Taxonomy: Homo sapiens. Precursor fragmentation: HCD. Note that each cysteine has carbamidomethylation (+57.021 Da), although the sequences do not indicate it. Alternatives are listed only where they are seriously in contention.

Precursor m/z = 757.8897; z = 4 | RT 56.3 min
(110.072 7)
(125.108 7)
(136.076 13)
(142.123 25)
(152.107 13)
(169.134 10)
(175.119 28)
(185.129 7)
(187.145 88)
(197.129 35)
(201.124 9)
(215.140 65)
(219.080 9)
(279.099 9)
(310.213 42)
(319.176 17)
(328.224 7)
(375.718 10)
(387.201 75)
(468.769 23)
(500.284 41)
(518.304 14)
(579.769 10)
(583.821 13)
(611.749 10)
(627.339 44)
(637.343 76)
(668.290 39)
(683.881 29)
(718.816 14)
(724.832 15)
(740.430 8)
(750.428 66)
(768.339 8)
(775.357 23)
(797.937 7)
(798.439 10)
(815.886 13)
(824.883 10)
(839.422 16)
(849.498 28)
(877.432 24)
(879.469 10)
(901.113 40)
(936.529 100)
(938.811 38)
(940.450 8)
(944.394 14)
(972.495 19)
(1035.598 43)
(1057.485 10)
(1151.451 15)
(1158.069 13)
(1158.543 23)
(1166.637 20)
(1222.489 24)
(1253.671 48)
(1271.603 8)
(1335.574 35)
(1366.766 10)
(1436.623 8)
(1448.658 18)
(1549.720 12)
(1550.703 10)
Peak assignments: 110.07 (immonium H), 136.08 (immonium Y), 175.12 (y1), 185.13 (internal LA), 187.15 (a2), 197.13 (b2-H2O), 201.12 (internal IS), 215.14 (b2), 219.08 (internal SM), 279.10 (internal YD), 310.21 (b3-H2O), 319.18 (y5++), 328.22 (b3), 375.72 (y6++), 387.20 (y3), 468.77 (y8++), 500.28 (y4), 518.30 (y9++), 579.77 (b10++), 583.82 (y10++), 627.34 (y11++), 637.34 (y5), 683.88 (y12++), 740.43 (y13++), 750.43 (y6), 775.36 (b13++), 797.94 (y14++), 798.44 (y14++ isotope), 849.50 (y7), 877.43 (y22+++), 879.47 (y15++), 901.11 (y23+++), 936.53 (y8), 938.81 (y24+++), 972.50 (y25+++), 1035.60 (y9), 1166.64 (y10), 1253.67 (y11), 1366.77 (y12), 1549.72 (b13)
Best candidate: LTLADEDDREIYDIISMVSVIHIPDR [secure]
Molecular formula: C132H214N34O45S
Monoisotopic mass: 3027.5223 Da
Mass error: +2.4 ppm
Share of listed intensity explained: 76%
Cleavages seen: 19 of 25
Organism: Homo sapiens
Precursor neutral mass: 3027.530 Da